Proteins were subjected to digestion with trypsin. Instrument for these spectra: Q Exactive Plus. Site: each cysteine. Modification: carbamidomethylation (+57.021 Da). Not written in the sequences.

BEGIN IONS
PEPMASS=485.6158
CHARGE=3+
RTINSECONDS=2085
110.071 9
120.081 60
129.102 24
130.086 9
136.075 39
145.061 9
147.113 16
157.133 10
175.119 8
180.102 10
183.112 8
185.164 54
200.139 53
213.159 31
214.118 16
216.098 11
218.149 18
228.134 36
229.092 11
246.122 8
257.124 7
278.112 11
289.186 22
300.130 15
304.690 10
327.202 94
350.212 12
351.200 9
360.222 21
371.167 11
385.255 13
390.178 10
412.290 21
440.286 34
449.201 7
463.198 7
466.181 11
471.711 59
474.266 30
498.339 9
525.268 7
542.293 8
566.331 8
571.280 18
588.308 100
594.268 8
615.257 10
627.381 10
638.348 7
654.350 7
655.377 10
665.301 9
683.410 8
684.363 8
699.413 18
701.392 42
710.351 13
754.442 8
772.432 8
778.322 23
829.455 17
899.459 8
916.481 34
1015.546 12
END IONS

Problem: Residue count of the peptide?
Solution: 15 amino acid residues.

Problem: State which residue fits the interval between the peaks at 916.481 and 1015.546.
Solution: It works out to 99.065, which fits valine (V) (residue mass 99.068).

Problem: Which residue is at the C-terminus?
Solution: Lysine, written K.

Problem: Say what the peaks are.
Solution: y1-H2O+ (129.102) | y1-NH3+ (130.086) | internal SG (145.061) | y1+ (147.113) | a2+ (185.164) | y2-H2O+ (200.139) | b2+ (213.159) | internal VN (214.118) | internal SGA (216.098) | y2+ (218.149) | internal NI (228.134) | internal NN (229.092) | internal NAA (257.124) | y3+ (289.186) | internal NNA (300.130) | b3+ (327.202) | y7++ (351.200) | y4+ (360.222) | internal NNAA (371.167) | a4+ (412.290) | b4+ (440.286) | y5+ (474.266) | y6-NH3+ (571.280) | y6+ (588.308) | b7+ (683.410) | y7-NH3+ (684.363) | y7+ (701.392) | b8+ (754.442) | y8+ (772.432) | y9+ (829.455) | y10-NH3+ (899.459) | y10+ (916.481) | y11+ (1015.546)

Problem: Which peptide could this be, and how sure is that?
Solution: IVNIVSGALNNAAAK (confident)